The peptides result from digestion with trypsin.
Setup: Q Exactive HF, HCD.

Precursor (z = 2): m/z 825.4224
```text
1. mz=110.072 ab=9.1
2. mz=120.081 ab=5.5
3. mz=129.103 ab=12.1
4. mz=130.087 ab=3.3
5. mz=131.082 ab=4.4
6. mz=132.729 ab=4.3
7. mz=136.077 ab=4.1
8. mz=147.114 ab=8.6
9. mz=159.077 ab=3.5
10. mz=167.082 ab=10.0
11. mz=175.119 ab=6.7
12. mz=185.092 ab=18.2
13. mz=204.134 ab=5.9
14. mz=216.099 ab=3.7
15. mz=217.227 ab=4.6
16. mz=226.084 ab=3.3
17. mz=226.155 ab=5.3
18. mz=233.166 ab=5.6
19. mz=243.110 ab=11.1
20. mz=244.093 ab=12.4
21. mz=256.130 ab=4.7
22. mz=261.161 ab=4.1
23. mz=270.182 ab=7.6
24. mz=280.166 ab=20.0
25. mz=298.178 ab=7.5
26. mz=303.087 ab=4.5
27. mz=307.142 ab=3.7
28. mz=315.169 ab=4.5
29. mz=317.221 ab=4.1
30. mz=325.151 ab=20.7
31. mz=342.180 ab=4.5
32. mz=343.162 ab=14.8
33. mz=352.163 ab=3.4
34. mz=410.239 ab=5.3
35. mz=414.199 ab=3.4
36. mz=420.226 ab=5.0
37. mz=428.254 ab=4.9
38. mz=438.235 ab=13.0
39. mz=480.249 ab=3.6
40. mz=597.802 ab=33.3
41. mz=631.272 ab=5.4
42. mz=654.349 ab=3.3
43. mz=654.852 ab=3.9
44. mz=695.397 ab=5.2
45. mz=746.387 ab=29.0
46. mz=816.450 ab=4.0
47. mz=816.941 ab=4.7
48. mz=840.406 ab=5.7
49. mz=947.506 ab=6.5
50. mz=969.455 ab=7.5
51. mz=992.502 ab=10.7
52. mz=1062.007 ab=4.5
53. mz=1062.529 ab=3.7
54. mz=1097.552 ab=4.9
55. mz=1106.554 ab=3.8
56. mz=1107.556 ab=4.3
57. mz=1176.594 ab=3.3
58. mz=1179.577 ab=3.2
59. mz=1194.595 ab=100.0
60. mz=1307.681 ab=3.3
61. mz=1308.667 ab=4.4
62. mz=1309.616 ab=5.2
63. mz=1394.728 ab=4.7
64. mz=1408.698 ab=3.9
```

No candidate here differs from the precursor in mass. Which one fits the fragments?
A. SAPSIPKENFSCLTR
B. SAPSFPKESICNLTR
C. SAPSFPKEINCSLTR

A. The number of matched b and y ions is 12 for A, 8 for B and 8 for C.

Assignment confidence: 99%
Peak labels: 175.119 (y1), 840.406 (y7), 969.455 (y8), 1097.552 (y9), 1194.595 (y10), 597.802 (y10²⁺), 1307.681 (y11), 654.349 (y11²⁺), 746.387 (y13²⁺), 159.077 (b2), 256.130 (b3), 343.162 (b4), 1176.594 (y10-H2O), 325.151 (b4-H2O), 438.235 (b5-H2O), 131.082 (a2), 315.169 (a4), 167.082 (int. PS-H2O), 185.092 (int. PS), 216.099 (int. EN-CO), 226.084 (int. EN-H2O), 226.155 (int. PK), 244.093 (int. EN), 280.166 (int. PSI-H2O), 298.178 (int. PSI), 120.081 (imm F), 654.852 (y11²⁺ M+1)